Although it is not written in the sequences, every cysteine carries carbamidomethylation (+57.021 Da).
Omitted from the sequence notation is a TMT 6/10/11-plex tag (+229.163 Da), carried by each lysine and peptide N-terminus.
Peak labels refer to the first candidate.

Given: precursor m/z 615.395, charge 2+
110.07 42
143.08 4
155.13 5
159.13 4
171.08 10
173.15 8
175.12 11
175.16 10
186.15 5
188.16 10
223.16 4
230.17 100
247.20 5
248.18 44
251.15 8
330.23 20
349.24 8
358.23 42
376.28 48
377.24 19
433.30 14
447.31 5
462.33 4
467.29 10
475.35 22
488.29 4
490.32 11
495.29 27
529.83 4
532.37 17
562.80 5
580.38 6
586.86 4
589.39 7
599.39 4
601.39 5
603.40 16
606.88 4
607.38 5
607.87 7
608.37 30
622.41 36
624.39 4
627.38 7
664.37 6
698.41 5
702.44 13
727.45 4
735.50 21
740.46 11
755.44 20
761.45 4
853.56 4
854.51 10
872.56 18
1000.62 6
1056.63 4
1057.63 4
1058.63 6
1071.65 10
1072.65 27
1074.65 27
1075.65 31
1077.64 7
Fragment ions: 376.28 is y1; 475.35 is y2; 532.37 is y3; 603.40 is y4; 740.46 is y5; 853.56 is y6; 377.24 is b1; 490.32 is b2; 627.38 is b3; 755.44 is b5; 854.51 is b6; 349.24 is a1; 462.33 is a2; 599.39 is a3; 727.45 is a5; 606.88 is parent-NH3++; 110.07 is immonium H; 230.17 is cleaved tag
Best candidate: FIHAGVK
Conf.: firm
Molecular formula: C53[13C]8H98N12[15N]2O12
Calculated monoisotopic mass: 1228.7698 Da
Protein: Serine/threonine-protein phosphatase CPPED1 (CPPED1, Q9BRF8)
Organism: Homo sapiens
Measured neutral mass: 1228.775 Da

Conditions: Sample: Homo sapiens. The protease here was trypsin. Instrument used: Q Exactive. Fragmentation used: HCD.